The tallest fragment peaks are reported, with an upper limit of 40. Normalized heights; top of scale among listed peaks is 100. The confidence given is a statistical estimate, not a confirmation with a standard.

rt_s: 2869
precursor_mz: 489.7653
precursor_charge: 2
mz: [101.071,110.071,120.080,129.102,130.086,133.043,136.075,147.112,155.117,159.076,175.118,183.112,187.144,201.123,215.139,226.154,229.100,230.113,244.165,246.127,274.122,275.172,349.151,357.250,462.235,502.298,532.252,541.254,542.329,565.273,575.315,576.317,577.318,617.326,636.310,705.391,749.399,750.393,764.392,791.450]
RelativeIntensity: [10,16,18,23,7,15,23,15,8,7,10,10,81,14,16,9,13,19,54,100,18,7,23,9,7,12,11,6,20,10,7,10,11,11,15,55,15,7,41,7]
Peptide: TLFDVQQK
Confidence: 0.99
PTMs: none; Elemental formula: C44H71N11O14; Monoisotopic mass: 977.5182 Da; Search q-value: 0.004; Protein match: Coatomer subunit alpha (COPA, P53621); Species: Homo sapiens; Neutral mass: 977.516 Da; Order not shown by the fragments: T1-L2, V5-Q6
What each peak is:
147.112: y1 +K
275.172: y2 +Q
502.298: y4 +VQ
617.326: y5 +D
764.392: y6 +F
215.139: b2 +TL
129.102: y1-H2O
130.086: y1-NH3
187.144: a2
101.071: immonium Q
120.080: immonium F

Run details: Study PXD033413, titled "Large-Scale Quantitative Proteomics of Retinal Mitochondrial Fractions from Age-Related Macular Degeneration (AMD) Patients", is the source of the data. Species of origin: Homo sapiens. Sample conditions: material: retinal pigment epithelium, organelle-enriched fraction; clinical group: no AMD (Minnesota Grading System stage 1). Protease used: trypsin. Acquisition instrument: Orbitrap Fusion Lumos.